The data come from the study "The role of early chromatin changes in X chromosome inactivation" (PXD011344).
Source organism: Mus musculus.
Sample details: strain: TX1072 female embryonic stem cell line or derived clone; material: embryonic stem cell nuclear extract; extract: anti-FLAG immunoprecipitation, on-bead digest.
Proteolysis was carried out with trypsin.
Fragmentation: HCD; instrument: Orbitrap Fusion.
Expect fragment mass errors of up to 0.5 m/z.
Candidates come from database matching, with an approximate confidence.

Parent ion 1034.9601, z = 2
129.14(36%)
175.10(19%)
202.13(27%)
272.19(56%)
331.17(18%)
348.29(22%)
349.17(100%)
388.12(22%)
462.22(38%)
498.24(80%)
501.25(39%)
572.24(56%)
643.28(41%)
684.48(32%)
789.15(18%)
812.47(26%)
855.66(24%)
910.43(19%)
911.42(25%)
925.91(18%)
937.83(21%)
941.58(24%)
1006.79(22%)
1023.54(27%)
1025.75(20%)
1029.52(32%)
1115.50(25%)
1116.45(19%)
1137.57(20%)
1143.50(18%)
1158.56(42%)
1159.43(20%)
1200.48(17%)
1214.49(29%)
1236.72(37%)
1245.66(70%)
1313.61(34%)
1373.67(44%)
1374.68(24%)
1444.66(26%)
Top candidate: NSFLYAQSCQDQWPEPR
Match confidence: 99%
Mods: none
Mass error: -2.5 ppm
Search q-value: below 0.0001
Residues whose order the peaks leave open: N1-S2, C9-D11, P14-E15
Annotated peaks:
129.14(36%) (unassigned)
175.10(19%) (y1)
202.13(27%) (b2)
272.19(56%) (y2)
331.17(18%) (b3-H2O)
348.29(22%) (unassigned)
349.17(100%) (b3)
388.12(22%) (unassigned)
462.22(38%) (b4)
498.24(80%) (y4)
501.25(39%) (unassigned)
572.24(56%) (unassigned)
643.28(41%) (unassigned)
684.48(32%) (y5)
789.15(18%) (unassigned)
812.47(26%) (y6)
855.66(24%) (unassigned)
910.43(19%) (y7-NH3)
911.42(25%) (b8)
925.91(18%) (unassigned)
937.83(21%) (unassigned)
941.58(24%) (unassigned)
1006.79(22%) (unassigned)
1023.54(27%) (unassigned)
1025.75(20%) (parent-H2O(2+))
1029.52(32%) (unassigned)
1115.50(25%) (unassigned)
1116.45(19%) (unassigned)
1137.57(20%) (unassigned)
1143.50(18%) (unassigned)
1158.56(42%) (y9)
1159.43(20%) (y9 13C)
1200.48(17%) (unassigned)
1214.49(29%) (unassigned)
1236.72(37%) (unassigned)
1245.66(70%) (y10)
1313.61(34%) (unassigned)
1373.67(44%) (y11)
1374.68(24%) (y11 13C)
1444.66(26%) (y12)